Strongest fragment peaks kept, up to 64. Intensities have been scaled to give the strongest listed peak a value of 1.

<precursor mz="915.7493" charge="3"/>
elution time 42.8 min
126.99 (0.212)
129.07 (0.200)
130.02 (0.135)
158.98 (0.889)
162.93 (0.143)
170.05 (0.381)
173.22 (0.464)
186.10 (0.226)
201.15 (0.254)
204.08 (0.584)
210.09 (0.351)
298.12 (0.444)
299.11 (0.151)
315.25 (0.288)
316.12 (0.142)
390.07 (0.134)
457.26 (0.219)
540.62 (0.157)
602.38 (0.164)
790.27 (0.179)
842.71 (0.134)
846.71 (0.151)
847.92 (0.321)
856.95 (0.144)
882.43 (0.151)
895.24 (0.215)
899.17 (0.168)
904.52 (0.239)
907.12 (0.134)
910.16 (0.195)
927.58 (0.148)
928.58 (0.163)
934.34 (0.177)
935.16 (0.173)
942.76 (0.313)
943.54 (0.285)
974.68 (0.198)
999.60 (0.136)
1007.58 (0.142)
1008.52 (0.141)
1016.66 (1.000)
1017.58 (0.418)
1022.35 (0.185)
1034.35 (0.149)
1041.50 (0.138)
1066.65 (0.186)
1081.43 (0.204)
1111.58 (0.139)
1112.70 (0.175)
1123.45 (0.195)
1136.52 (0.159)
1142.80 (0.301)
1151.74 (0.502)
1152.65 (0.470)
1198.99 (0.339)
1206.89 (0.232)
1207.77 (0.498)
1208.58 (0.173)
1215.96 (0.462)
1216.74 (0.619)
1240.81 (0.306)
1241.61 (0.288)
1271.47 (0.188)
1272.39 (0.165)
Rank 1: WQEGNVFSCSVMHEALHNHYTQK
P(correct): 99%
PTMs: none
Formula: C120H173N35O36S2
Share of listed intensity explained: 35%
Protein: Immunoglobulin heavy constant gamma 4 (IGHG4, P01861)
Residues: 297-319
Species: Homo sapiens
Neutral mass: 2744.226 Da
Order not shown by the fragments: W1-Q2, N5-V6, S8-C9, S10-H13, A15-L16, N18-K23
Peak identities:
- y_6+, 790.27
- y_7+, 927.58
- y_9+, 1111.58
- y_10+, 1240.81
- y_14++, 847.92
- y_16++, 942.76
- y_17++, 1016.66
- y_19++, 1123.45
- y_20++, 1151.74
- y_21++, 1215.96
- b_2+, 315.25
- y_1-H2O+, 129.07
- y_17-H2O++, 1007.58
- b_2-NH3+, 298.12
- b_9-NH3+, 1034.35
- immonium W, 158.98
- y_10+ M+1, 1241.61

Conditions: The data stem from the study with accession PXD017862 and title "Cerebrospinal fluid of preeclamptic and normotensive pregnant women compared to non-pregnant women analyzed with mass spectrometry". This one is from Homo sapiens. Sample details: material: cerebrospinal fluid. Digestion enzyme: trypsin. Instrument and fragmentation method: Orbitrap Fusion Lumos, HCD. Fragment masses are of low resolution, good to about 0.5 m/z.